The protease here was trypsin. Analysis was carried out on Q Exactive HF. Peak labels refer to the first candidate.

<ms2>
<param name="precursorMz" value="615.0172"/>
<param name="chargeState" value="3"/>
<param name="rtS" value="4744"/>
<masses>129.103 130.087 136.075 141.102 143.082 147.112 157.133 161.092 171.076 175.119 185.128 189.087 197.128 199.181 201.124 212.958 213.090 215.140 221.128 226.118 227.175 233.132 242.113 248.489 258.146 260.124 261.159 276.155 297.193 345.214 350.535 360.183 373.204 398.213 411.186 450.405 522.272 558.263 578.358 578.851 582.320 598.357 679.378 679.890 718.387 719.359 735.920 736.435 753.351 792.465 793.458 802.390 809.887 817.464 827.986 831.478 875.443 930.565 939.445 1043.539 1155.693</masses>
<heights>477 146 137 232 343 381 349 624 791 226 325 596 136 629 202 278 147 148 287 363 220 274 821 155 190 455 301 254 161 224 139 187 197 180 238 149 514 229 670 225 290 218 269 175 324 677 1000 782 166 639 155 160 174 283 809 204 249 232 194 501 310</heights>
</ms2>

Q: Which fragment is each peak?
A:
ion	m/z
y1	147.11
y2	276.16
y6	718.39
y7	817.46
y10	1155.69
y10^2	578.36
y12^2	679.38
y13^2	735.92
y14^2	792.47
y15^2	827.99
b2	189.09
b3	260.12
b4	373.20
y1-18	129.10
y1-17	130.09
y2-18	258.15
b2-18	171.08
b3-18	242.11
a2	161.09
a4	345.21
internal AI-28	157.13
internal AI	185.13
internal LT-18	197.13
internal IL-28	199.18
internal LS	201.12
internal LT	215.14
internal IL	227.18

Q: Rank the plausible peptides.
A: TSAILSDPLKVELTVEK [0.99]

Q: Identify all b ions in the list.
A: b2, b3 and b4.

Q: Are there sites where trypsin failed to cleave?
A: Yes: after K10 (1 in all).

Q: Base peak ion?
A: m/z 735.920 is labelled y13^2, which refers to the last 13 residues (LSDPLKVELTVEK), charge 2+.

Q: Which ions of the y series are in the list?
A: y1, y2, y6, y7, y10, y12, y13, y14 and y15.